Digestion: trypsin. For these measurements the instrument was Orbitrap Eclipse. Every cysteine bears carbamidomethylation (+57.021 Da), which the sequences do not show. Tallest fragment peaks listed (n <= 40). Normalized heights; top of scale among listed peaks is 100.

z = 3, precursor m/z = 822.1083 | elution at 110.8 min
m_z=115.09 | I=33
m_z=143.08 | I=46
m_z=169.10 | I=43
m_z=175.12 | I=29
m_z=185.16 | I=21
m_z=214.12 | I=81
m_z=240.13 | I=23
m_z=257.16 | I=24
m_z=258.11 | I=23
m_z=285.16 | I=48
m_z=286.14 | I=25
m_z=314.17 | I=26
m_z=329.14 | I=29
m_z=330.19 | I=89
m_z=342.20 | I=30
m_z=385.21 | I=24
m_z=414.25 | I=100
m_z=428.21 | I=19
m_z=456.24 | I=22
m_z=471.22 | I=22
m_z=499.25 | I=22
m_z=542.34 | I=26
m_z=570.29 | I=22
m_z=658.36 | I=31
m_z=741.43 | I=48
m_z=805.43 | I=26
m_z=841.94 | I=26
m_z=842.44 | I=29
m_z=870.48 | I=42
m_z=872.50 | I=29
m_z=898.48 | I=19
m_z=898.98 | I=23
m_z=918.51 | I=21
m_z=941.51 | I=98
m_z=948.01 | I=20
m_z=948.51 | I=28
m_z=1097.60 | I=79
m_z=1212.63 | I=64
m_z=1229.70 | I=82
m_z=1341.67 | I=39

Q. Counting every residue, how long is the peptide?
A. The peptide is 25 residues long.

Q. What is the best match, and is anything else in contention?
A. AAAAADVVILDLEDGVAEAQKPAAR (very high)

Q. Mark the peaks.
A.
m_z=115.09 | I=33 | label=a2
m_z=143.08 | I=46 | label=b2
m_z=169.10 | I=43 | label=int(PA)
m_z=175.12 | I=29 | label=y1
m_z=185.16 | I=21 | label=unknown
m_z=214.12 | I=81 | label=b3
m_z=240.13 | I=23 | label=int(PAA)
m_z=257.16 | I=24 | label=a4
m_z=258.11 | I=23 | label=int(AAD)
m_z=285.16 | I=48 | label=b4
m_z=286.14 | I=25 | label=int(ADV)
m_z=314.17 | I=26 | label=int(DVV)
m_z=329.14 | I=29 | label=int(EAQ)
m_z=330.19 | I=89 | label=unknown
m_z=342.20 | I=30 | label=int(ILD)
m_z=385.21 | I=24 | label=int(ADVV)
m_z=414.25 | I=100 | label=y4
m_z=428.21 | I=19 | label=unknown
m_z=456.24 | I=22 | label=unknown
m_z=471.22 | I=22 | label=unknown
m_z=499.25 | I=22 | label=unknown
m_z=542.34 | I=26 | label=y5
m_z=570.29 | I=22 | label=b7
m_z=658.36 | I=31 | label=unknown
m_z=741.43 | I=48 | label=y7
m_z=805.43 | I=26 | label=unknown
m_z=841.94 | I=26 | label=y16²⁺
m_z=842.44 | I=29 | label=y16²⁺ M+1
m_z=870.48 | I=42 | label=y8
m_z=872.50 | I=29 | label=unknown
m_z=898.48 | I=19 | label=y17²⁺
m_z=898.98 | I=23 | label=y17²⁺ M+1
m_z=918.51 | I=21 | label=unknown
m_z=941.51 | I=98 | label=y9
m_z=948.01 | I=20 | label=y18²⁺
m_z=948.51 | I=28 | label=y18²⁺ M+1
m_z=1097.60 | I=79 | label=y11
m_z=1212.63 | I=64 | label=y12
m_z=1229.70 | I=82 | label=unknown
m_z=1341.67 | I=39 | label=y13
Probable co-eluting peptide: DAQTPTLLFPFAAPR (2+, m/z 822.94): 658.36 [y6] | 805.43 [y7] | 918.51 [y8] | 1229.70 [y11]